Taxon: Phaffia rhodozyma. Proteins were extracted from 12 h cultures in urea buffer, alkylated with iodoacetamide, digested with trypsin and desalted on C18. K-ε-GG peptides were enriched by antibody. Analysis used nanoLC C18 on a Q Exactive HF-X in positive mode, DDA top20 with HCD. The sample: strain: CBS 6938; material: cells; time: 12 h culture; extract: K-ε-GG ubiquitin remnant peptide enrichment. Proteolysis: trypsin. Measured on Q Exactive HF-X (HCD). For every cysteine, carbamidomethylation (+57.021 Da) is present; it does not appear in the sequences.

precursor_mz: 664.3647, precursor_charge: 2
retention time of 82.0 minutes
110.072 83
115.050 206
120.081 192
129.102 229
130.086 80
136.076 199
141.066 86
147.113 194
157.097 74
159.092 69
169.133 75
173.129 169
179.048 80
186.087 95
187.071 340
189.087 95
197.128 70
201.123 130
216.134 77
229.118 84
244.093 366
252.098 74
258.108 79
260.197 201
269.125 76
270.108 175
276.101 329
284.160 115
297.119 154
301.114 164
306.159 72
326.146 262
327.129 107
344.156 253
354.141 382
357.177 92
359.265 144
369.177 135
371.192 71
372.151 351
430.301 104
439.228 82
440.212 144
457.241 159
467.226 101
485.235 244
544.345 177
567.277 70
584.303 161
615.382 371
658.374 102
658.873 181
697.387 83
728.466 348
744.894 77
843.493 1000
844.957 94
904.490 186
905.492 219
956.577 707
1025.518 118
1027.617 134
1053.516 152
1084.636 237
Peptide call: GGEGAIDLANAVIK
Posterior probability: 0.99
Modified residues: none; Chemical formula: C57H98N16O20; Error: +0.4 ppm; Share of listed intensity explained: 61%; Bond coverage: 12 of 13; From protein: C-1-tetrahydrofolate synthase, cytoplasmic (A0A0F7SN47); Residues: 816-829; Species: Phaffia rhodozyma; Measured neutral mass: 1326.715 Da
Fragment annotation: b2 = 115.050, y1-H2O = 129.102, y1-NH3 = 130.086, y1 = 147.113, int(AN) = 186.087, int(GE) = 187.071, int(ID-CO) = 201.123, int(ID) = 229.118, b3 = 244.093, int(EGA) = 258.108, y2 = 260.197, b4 = 301.114, a5 = 344.156, b5-H2O = 354.141, int(GAID) = 357.177, y3 = 359.265, int(EGAI) = 371.192, b5 = 372.151, y4 = 430.301, a6 = 457.241, b6-H2O = 467.226, b6 = 485.235, y5 = 544.345, y6 = 615.382, y7 = 728.466, y8 = 843.493, y9 = 956.577, y10 = 1027.617, y11 = 1084.636